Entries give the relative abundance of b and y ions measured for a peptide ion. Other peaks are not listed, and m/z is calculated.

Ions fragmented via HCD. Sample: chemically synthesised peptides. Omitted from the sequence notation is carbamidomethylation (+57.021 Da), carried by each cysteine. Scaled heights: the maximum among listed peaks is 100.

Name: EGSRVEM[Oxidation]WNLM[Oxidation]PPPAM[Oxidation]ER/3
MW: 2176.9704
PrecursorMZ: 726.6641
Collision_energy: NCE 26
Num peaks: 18
175.1190 4 y1
358.6734 10 y6 2+
407.1998 57 y7 2+
480.7175 8 y8 2+
553.2402 26 b9 2+
609.7822 28 b10 2+
619.2868 8 y5
658.3155 3 b6
683.2999 15 b11 2+
716.3396 12 y6
805.3509 5 b7
813.3923 100 y7
960.4277 9 y8
991.4302 4 b8
1073.5118 3 y9
1105.4731 13 b9
1218.5571 10 b10
1365.5925 19 b11

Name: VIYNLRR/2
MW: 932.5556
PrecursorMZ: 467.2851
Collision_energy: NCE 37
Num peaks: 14
175.1190 100 y1
213.1598 35 b2
279.6772 6 y4 2+
331.2201 4 y2
361.2088 40 y5 2+
376.2231 3 b3
417.7509 52 y6 2+
444.3041 6 y3
490.2660 4 b4
558.3470 15 y4
603.3501 2 b5
721.4104 48 y5
759.4512 9 b6
834.4944 9 y6

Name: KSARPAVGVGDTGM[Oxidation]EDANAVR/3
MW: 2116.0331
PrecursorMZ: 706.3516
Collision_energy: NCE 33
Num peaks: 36
175.1190 34 y1
216.1343 3 b2
274.1874 13 y2
345.2245 17 y3
355.7190 5 b7 2+
384.2298 19 b8 2+
433.7640 17 b9 2+
443.2725 16 b4
459.2674 23 y4
461.2084 8 y8 2+
462.2747 8 b10 2+
519.7881 34 b11 2+
530.3045 73 y5
540.2429 6 y10 2+
570.3120 10 b12 2+
598.8228 15 b13 2+
611.3624 13 b6
645.3315 69 y6
672.3405 4 b14 2+
710.4308 29 b7
736.8618 2 b15 2+
767.4523 60 b8
774.3741 100 y7
866.5207 30 b9
921.4095 16 y8
922.4338 7 b19 2+
923.5421 22 b10
951.4603 7 y19 2+
978.4309 35 y9
994.9764 14 y20 2+
1038.5691 50 b11
1079.4786 17 y10
1139.6167 5 b12
1194.5055 5 y11
1196.6382 11 b13
1251.5270 17 y12

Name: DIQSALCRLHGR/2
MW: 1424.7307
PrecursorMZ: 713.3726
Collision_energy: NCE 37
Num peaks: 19
175.1190 62 y1
229.1183 27 b2
232.1404 24 y2
357.1768 19 b3
369.1993 22 y3
444.2089 9 b4
482.2834 21 y4
491.7718 7 y8 2+
515.2460 4 b5
535.2878 6 y9 2+
597.8060 5 b10 2+
599.3171 12 y10 2+
628.3301 5 b6
655.8591 100 y11 2+
911.4992 4 y7
944.4619 13 b8
1057.5459 7 b9
1069.5684 7 y9
1251.6262 9 b11

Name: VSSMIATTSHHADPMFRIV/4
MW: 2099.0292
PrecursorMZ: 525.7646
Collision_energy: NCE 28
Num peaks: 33
118.0863 2 y1
187.1077 23 b2
274.1397 3 b3
381.7202 23 y6 2+
387.2714 5 y3
405.1802 3 b4
470.9031 2 y12 3+
474.7522 2 y8 2+
518.2643 6 b5
528.2646 2 y14 3+
534.3398 27 y4
543.2817 6 y9 2+
565.9594 8 y15 3+
589.3014 5 b6
609.6395 6 y16 3+
611.8111 10 y10 2+
638.6502 9 y17 3+
655.3271 11 y11 2+
661.6573 5 b18 3+
665.3803 9 y5
667.6609 11 y18 3+
669.8090 7 b13 2+
705.8510 30 y12 2+
718.3354 4 b14 2+
756.3748 52 y13 2+
762.4331 67 y6
791.8934 100 y14 2+
848.4354 46 y15 2+
877.4600 6 y7
913.9556 8 y16 2+
935.4404 5 b17 2+
948.4971 10 y8
1085.5560 8 y9

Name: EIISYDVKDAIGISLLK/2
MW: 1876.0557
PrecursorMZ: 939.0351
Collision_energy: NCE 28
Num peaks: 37
147.1128 22 y1
243.1339 40 b2
260.1969 37 y2
356.2180 30 b3
373.2809 12 y3
443.2500 20 b4
460.3130 56 y4
573.3970 10 y5
578.8687 3 y11 2+
606.3134 3 b5
630.4185 50 y6
636.3821 5 y12 2+
652.8403 4 b12 2+
709.3823 10 b13 2+
717.9138 24 y13 2+
721.3403 28 b6
743.5026 15 y7
752.8983 13 b14 2+
761.4298 98 y14 2+
809.4404 5 b15 2+
814.5397 29 y8
817.9718 100 y15 2+
820.4087 18 b7
865.9824 4 b16 2+
874.5139 5 y16 2+
929.5666 53 y9
948.5037 4 b8
1057.6616 67 y10
1063.5306 19 b9
1134.5677 15 b10
1156.7300 41 y11
1247.6519 22 b11
1271.7570 51 y12
1304.6732 12 b12
1417.7573 12 b13
1434.8203 27 y13
1521.8523 38 y14